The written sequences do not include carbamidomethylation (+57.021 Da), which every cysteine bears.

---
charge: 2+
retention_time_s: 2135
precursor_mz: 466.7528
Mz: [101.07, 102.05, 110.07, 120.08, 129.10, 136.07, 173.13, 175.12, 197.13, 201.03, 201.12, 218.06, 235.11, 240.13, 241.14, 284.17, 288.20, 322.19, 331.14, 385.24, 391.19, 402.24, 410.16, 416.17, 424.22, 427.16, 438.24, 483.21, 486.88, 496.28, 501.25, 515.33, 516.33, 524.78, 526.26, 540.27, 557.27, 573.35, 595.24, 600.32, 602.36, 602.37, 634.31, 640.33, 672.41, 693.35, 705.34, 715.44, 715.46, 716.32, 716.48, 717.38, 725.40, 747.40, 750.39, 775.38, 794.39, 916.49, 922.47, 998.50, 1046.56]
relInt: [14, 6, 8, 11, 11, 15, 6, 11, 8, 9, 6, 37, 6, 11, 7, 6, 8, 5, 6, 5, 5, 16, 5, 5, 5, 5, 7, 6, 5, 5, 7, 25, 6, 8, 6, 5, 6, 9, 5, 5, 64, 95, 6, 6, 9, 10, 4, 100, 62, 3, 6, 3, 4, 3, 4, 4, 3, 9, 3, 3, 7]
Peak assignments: 175.12 -> y1 +R; 288.20 -> y2 +L; 402.24 -> y3 +N; 515.33 -> y4 +L; 602.36 -> y5 +S; 715.44 -> y6 +L; 438.24 -> y7++ +C; 218.06 -> b2 +GC; 331.14 -> b3 +L
Suggested sequence: GCLSLNLR 99%
Molecular formula: C38H69N13O12S | Mass error: +0.1 ppm | Bonds covered: 7 of 7 | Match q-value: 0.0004 | Protein: Tektin (TEKT2, A0A6D2WYS0) | Position in protein: 188-195 | Order taken from the database: none

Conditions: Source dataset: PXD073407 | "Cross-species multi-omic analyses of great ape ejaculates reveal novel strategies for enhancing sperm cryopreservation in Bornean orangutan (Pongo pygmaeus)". The study's record names Pan troglodytes and Pongo pygmaeus. Sample conditions: material: sperm cells. The protease used was trypsin. For these measurements the instrument was Orbitrap Fusion.